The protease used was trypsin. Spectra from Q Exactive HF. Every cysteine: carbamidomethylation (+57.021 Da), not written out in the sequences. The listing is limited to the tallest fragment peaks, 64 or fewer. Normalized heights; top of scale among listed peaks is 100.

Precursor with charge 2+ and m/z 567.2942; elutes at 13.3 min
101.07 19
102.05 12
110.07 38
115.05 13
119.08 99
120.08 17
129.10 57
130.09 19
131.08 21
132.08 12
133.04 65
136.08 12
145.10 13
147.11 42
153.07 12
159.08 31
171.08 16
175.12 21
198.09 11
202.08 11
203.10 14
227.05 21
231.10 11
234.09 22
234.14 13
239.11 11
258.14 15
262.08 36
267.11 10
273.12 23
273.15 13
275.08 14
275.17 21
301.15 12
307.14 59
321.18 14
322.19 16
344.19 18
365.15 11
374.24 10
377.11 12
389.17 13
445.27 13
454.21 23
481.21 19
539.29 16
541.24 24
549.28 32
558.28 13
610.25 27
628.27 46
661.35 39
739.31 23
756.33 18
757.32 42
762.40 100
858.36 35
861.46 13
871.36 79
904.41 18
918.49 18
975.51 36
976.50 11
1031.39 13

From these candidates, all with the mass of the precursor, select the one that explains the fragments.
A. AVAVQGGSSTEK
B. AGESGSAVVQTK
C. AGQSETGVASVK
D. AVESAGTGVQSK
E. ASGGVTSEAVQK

Candidate E. Count the b and y ions that match: 1 for A, 1 for B, 1 for C, 2 for D and 11 for E.

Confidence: secure
Ions assigned: imm(Q) (101.07), imm(E) (102.05), y(1)-18 (129.10), y(1)-17 (130.09), a(2) (131.08), y(1) (147.11), b(2) (159.08), b(3)-18 (198.09), internal-SGG (202.08), y(2)-17 (258.14), b(4) (273.12), y(2) (275.17), internal-SGGV (301.15), y(3) (374.24), internal-TSEA (389.17), y(4) (445.27), y(6) (661.35), y(7) (762.40), y(8) (861.46), y(9) (918.49), y(10) (975.51)